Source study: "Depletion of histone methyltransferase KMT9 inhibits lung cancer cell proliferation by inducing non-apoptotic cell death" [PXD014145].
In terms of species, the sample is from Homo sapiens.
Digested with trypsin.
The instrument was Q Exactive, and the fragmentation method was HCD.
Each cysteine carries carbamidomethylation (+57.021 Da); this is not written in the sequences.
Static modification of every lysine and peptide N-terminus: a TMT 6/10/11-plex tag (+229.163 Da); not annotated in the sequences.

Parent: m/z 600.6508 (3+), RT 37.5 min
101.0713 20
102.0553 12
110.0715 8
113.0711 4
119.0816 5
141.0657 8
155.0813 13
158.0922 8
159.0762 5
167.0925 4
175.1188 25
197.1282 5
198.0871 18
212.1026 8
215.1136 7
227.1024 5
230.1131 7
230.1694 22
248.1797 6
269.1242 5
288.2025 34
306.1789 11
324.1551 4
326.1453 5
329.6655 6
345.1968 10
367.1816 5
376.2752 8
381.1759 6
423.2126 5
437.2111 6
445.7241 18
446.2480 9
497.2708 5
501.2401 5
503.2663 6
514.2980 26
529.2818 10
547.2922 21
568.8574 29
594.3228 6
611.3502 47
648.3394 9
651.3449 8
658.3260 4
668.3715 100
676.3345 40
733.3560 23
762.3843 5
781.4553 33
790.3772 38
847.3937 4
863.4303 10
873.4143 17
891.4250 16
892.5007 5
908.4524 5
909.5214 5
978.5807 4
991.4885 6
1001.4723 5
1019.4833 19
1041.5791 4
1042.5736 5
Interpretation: DTTEGGTQIGPPEIR
Est. probability: 0.99
Mods: only the fixed ones; Elemental formula: C73[13C]4H127N20[15N]O28; Monoisotopic mass: 1798.9264 Da; Precursor mass error: +2.3 ppm; Backbone bonds with an ion: 13 of 14; Species: Homo sapiens; Neutral mass: 1798.931 Da; Stretches of unproven order: P12-E13
Peak annotations:
* 101.0713 = imm(Q)
* 102.0553 = imm(E)
* 141.0657 = GT-H2O internal
* 155.0813 = GP internal
* 158.0922 = y(1)-NH3
* 159.0762 = GT internal
* 175.1188 = y(1)
* 212.1026 = TQ-H2O internal
* 227.1024 = PE internal
* 230.1131 = TQ internal
* 230.1694 = whole tag
* 288.2025 = y(2)
* 306.1789 = y(5) 2+
* 324.1551 = PPE internal
* 345.1968 = b(1)
* 381.1759 = GPPE internal
* 446.2480 = b(2)
* 497.2708 = y(4)-NH3
* 514.2980 = y(4)
* 529.2818 = b(3)-H2O
* 547.2922 = b(3)
* 594.3228 = y(5)-NH3
* 611.3502 = y(5)
* 648.3394 = a(4)
* 651.3449 = y(6)-NH3
* 658.3260 = b(4)-H2O
* 668.3715 = y(6)
* 676.3345 = b(4)
* 733.3560 = b(5)
* 762.3843 = a(6)
* 781.4553 = y(7)
* 790.3772 = b(6)
* 863.4303 = a(7)
* 873.4143 = b(7)-H2O
* 891.4250 = b(7)
* 909.5214 = y(8)
* 991.4885 = a(8)
* 1001.4723 = b(8)-H2O
* 1019.4833 = b(8)